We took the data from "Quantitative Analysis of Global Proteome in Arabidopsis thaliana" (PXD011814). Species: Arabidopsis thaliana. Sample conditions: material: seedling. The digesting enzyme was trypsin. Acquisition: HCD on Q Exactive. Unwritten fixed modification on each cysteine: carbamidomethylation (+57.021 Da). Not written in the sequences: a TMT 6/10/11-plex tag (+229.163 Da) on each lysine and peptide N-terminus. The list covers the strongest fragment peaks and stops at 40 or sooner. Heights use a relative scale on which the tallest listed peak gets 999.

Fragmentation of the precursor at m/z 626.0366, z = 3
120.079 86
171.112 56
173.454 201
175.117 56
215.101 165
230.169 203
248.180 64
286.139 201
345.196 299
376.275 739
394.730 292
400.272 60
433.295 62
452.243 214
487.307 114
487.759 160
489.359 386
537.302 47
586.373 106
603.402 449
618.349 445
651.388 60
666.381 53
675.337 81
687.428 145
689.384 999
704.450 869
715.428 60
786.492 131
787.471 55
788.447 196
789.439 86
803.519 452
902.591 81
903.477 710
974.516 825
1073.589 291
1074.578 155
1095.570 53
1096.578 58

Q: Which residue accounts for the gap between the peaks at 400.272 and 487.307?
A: Difference 87.035, in line with serine (S) (residue mass 87.032).

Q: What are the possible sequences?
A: GISMAVDAVVTNLK (confident)

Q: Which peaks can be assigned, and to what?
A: {"int AV": 171.11, "int VD": 215.10, "intact tag": 230.17, "int AVD": 286.14, "y1": 376.28, "b2": 400.27, "b3": 487.31, "y2": 489.36, "y3-NH3": 586.37, "y3": 603.40, "b4": 618.35, "y4-NH3": 687.43, "b5": 689.38, "y4": 704.45, "y5-NH3": 786.49, "b6": 788.45, "y5": 803.52, "y6": 902.59, "b7": 903.48, "b8": 974.52, "b9": 1073.59}